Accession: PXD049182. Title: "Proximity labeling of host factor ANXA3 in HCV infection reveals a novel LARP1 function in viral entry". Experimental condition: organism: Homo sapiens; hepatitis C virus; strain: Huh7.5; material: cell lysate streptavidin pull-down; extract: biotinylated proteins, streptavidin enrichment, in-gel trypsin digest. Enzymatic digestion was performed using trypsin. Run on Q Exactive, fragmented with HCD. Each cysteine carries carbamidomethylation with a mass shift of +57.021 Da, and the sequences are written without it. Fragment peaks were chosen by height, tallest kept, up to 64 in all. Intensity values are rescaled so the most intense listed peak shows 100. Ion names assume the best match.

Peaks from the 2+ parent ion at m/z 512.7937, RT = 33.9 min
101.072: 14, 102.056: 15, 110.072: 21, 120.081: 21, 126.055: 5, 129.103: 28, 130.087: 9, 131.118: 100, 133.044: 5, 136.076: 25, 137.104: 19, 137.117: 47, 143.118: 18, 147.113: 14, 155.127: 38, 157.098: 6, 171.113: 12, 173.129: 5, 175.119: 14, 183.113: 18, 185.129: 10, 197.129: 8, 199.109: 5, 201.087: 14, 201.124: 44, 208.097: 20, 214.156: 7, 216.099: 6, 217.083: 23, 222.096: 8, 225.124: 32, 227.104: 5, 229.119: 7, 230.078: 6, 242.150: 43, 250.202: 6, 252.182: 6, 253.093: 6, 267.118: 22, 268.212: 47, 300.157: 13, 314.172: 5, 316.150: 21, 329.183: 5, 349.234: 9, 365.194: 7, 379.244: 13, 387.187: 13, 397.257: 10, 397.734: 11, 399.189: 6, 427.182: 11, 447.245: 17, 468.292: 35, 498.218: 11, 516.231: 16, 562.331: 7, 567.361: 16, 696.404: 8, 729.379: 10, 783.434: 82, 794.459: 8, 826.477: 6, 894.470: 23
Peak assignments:
m/z 155.127: y1 +K[Label:13C(6)15N(2)]
m/z 268.212: y2 +L
m/z 397.257: y3 +E
m/z 468.292: y4 +A
m/z 567.361: y5 +V
m/z 696.404: y6 +E
m/z 783.434: y7 +S
m/z 242.150: b2 +LQ
m/z 329.183: b3 +S
m/z 137.117: y1-H2O
m/z 250.202: y2-H2O
m/z 379.244: y3-H2O
m/z 894.470: y8-NH3
m/z 447.245: y8-H2O++
m/z 225.124: b2-NH3
m/z 214.156: a2
m/z 300.157: internal EVA
m/z 314.172: internal AEL
m/z 316.150: internal SEV
m/z 387.187: internal SEVA
m/z 101.072: Q immonium
m/z 102.056: E immonium
Peptide call: LQSEVAELK[Label:13C(6)15N(2)]
Est. probability: 0.99
PTMs: a heavy SILAC label on K9; Precursor mass error: +3.6 ppm; Bond coverage: 7 of 8; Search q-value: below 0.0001; Measured neutral mass: 1023.573 Da; Residues whose order the peaks leave open: L1-Q2